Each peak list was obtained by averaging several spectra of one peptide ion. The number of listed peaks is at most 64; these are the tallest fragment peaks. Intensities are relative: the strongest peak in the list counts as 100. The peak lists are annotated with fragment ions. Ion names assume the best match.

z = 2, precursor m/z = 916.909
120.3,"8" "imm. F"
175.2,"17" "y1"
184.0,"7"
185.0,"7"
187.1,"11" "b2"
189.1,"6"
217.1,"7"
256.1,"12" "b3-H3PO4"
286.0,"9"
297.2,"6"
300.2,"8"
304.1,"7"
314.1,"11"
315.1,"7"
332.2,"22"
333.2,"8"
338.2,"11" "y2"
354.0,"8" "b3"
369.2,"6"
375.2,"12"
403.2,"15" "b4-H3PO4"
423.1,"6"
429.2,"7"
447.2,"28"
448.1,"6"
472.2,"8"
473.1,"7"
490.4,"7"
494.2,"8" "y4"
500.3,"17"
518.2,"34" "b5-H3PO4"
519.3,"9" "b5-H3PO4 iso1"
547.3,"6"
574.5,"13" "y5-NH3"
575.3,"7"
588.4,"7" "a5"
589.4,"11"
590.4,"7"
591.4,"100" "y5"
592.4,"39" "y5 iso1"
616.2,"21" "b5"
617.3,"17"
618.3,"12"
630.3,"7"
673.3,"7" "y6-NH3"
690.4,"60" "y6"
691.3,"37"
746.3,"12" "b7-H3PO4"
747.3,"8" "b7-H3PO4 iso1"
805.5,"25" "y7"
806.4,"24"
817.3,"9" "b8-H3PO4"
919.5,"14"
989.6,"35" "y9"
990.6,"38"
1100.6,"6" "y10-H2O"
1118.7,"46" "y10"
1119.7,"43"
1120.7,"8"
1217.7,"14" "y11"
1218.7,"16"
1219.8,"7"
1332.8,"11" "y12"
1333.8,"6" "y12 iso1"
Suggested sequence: ADS[Phospho]FDVEALDVPGVYR
Confidence: 99%
Mods: phosphorylation on S3 | Calculated mass: 1831.8030 Da | Share of listed intensity explained: 54% | Order not fixed by the main ion series: A1-D2, A8-L9, G13-V14

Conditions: The sample analysed here came from Zea mays. Fragmentation technique: HCD. Low-resolution MS/MS; allow 0.5 m/z on fragment masses.